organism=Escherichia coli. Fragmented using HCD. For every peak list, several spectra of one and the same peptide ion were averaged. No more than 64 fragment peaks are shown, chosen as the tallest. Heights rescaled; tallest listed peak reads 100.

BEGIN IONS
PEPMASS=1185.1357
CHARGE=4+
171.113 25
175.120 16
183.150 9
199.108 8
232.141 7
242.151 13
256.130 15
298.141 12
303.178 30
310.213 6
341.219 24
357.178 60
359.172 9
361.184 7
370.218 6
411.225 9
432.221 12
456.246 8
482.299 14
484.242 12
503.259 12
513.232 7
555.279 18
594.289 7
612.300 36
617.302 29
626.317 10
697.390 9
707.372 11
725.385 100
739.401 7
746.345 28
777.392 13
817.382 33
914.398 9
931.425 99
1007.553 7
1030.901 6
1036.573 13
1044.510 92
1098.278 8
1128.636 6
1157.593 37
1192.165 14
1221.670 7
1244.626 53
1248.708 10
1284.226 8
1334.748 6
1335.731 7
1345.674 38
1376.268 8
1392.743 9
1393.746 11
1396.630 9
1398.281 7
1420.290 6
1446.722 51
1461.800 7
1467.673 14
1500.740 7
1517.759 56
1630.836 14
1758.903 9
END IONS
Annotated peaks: 171.113 b2, 175.120 y1, 199.108 int. PT, 242.151 b3, 256.130 int. PTG, 303.178 y2, 310.213 int. PLV, 341.219 int. LIN, 357.178 b4, 359.172 int. PFN, 432.221 y3, 503.259 y4, 555.279 b6, 594.289 b7-H2O, 612.300 b7, 617.302 y5, 697.390 a8, 707.372 b8-H2O, 725.385 b8, 746.345 y6, 817.382 y7, 914.398 y8-NH3, 931.425 y8, 1036.573 b32 3+, 1044.510 y9, 1157.593 y10, 1244.626 y11, 1345.674 y12, 1446.722 y13, 1500.740 y14-NH3, 1517.759 y14, 1630.836 y15, 1758.903 y17
Call: IGADPTGLPFNSVIALELHGGKPLSPLVNAGAIATTSLINAENAEQR, probability 90%
Mods: none | Calculated monoisotopic mass: 4736.5137 Da | Explained intensity: 78% | Cleavages seen: 22 of 46